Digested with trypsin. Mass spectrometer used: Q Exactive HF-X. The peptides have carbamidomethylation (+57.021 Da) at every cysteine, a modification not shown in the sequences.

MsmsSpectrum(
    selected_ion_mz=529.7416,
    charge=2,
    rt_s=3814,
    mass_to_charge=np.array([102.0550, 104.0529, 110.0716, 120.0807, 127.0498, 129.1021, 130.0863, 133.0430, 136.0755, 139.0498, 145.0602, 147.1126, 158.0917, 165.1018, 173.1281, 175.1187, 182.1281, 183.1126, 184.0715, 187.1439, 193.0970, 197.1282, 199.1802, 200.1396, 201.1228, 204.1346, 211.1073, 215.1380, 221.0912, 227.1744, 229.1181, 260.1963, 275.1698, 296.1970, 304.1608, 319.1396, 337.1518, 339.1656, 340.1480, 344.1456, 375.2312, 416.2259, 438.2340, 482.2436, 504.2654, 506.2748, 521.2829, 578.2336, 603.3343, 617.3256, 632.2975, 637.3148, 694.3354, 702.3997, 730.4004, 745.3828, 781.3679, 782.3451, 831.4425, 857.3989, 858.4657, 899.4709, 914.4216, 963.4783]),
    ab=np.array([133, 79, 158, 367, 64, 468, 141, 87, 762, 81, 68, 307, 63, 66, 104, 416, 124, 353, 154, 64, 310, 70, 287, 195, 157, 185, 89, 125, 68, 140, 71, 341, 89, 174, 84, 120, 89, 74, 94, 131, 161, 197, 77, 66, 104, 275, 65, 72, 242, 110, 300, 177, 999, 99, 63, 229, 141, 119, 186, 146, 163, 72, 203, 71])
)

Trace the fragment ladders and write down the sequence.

Charge 2+ and m/z 529.7416 put the neutral mass of the precursor at 1057.469 Da.

y series, C-terminal end first, starting from the mass of water plus a proton (19.018):
y1 175.1187: +156.1009 = R
y3 375.2312: +200.1125 = maybe L/I + S, or T + V; order not shown
y4 506.2748: +131.0436 = M
y5 637.3148: +131.0400 = M
y6 694.3354: +57.0206 = G
y7 857.3989: +163.0635 = Y
y8 914.4216: +57.0227 = G
Whole peptide (MH+) minus the last y ion: 144.05 = maybe G + S; order not shown

Reading, N- to C-terminus: [144.05]GYGMM[200.1125]R (unresolved stretches are given as masses).

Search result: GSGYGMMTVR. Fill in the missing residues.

The gap of 144.05 is GS, calculated 144.053.
The gap of 200.1125 is TV, calculated 200.116.
Its calculated mass is 1057.468 Da, and the precursor gives 1057.469.

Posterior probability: 99%
Peak annotations: 175.1187 -> y_1 +R; 375.2312 -> y_3 +TV; 506.2748 -> y_4 +M; 637.3148 -> y_5 +M; 694.3354 -> y_6 +G; 857.3989 -> y_7 +Y; 914.4216 -> y_8 +G; 145.0602 -> b_2 +GS; 158.0917 -> y_1-NH3; 127.0498 -> b_2-H2O; 184.0715 -> b_3-H2O; 104.0529 -> imm(M); 136.0755 -> imm(Y)